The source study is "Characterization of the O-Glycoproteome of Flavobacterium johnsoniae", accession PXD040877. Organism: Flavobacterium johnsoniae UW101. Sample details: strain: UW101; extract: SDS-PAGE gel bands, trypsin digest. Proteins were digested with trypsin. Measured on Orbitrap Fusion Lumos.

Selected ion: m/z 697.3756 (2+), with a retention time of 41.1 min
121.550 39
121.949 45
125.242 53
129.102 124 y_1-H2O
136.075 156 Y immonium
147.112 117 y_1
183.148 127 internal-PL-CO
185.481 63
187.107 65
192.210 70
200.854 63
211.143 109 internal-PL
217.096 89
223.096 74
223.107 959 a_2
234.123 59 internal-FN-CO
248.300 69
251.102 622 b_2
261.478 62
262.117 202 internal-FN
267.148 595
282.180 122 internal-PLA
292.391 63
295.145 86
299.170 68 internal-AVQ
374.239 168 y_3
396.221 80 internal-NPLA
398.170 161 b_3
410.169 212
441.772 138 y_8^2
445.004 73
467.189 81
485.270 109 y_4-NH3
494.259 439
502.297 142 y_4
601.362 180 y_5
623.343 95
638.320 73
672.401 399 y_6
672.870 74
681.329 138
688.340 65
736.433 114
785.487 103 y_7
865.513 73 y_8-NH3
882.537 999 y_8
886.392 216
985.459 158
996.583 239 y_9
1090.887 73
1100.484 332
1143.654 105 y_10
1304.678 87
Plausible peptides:
1. SYFNPLAVQNIK | firm
PTMs: none
Formula: C65H100N16O18
Calculated mass: 1392.7402 Da
Intensity explained: 60%
Cleavages seen: 9 of 11
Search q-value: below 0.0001
Taxon: Flavobacterium johnsoniae
Precursor neutral mass: 1392.737 Da
Order not fixed by the main ion series: S1-Y2, N10-I11
Looks chimeric with: FFDVDYNPYSK, 2+, precursor 697.81. Ions: b_2 (295.145), b_3 (410.169), y_4 (494.259), y_7 (886.392), y_8 (985.459), y_9 (1100.484)